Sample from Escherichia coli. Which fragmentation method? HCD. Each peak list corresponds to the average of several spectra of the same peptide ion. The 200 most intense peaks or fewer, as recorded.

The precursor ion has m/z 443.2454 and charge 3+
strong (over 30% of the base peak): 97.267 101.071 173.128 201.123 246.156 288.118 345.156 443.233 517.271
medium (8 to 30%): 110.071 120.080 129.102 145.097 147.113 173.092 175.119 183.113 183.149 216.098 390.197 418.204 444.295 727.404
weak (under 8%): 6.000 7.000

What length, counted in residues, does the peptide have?
13 residues in total.

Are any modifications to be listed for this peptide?
No reportable modification.

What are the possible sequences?
TVTADIPIVGDAR, almost certain, 99%

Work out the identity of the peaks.
145.097: int TA-CO, 173.092: int TA, 173.128: a2, 175.119: y1, 183.113: b2-H2O, 201.123: b2, 246.156: y2, 288.118: int TAD, 418.204: y4, 517.271: y5, 727.404: y7

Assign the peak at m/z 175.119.
m/z 175.119 represents y1, namely the last residue (R), charge 1+.

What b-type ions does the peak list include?
b2.

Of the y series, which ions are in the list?
y1, y2, y4, y5 and y7.